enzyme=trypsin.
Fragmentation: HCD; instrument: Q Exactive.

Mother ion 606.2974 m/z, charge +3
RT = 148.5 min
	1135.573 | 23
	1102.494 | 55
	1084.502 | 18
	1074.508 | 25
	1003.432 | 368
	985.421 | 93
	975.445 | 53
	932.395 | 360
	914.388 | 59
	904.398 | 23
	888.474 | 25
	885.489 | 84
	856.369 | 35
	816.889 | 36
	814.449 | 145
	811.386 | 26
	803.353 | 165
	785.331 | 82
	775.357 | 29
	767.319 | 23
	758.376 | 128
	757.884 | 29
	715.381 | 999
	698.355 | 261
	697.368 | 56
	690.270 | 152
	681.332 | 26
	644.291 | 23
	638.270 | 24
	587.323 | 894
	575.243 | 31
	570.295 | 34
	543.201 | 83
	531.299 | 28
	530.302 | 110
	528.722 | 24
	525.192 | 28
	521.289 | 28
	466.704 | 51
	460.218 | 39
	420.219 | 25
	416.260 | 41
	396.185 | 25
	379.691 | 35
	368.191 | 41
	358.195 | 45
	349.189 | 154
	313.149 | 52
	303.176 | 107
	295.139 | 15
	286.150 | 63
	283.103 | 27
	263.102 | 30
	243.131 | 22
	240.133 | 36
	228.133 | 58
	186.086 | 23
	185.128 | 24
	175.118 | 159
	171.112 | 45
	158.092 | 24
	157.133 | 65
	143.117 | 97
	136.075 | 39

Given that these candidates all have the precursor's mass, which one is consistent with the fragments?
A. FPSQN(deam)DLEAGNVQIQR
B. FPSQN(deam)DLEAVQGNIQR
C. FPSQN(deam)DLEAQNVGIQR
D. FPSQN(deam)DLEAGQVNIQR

B. Looking at matched b and y ions, we get 11 for A, 16 for B, 11 for C and 12 for D.

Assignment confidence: good, 95%
Peak assignments: {"715.381": "y6", "587.323": "y5", "1003.432": "b9", "932.395": "b8", "698.355": "y6-NH3", "803.353": "b7", "175.118": "y1", "690.270": "b6", "814.449": "y7", "530.302": "y4", "303.176": "y2", "143.117": "internal AV-CO", "985.421": "b9-H2O", "885.489": "y8", "543.201": "internal PSQN(deam)D", "286.150": "y2-NH3", "914.388": "b8-H2O", "228.133": "internal VQ", "1102.494": "b10", "313.149": "internal PSQ", "171.112": "internal AV", "358.195": "y6^2", "416.260": "y3", "460.218": "b4", "570.295": "y5-NH3", "575.243": "b5", "775.357": "a7", "1074.508": "a10", "158.092": "y1-NH3", "904.398": "a8", "186.086": "internal QG", "243.131": "internal LE", "295.139": "internal PSQ-H2O"}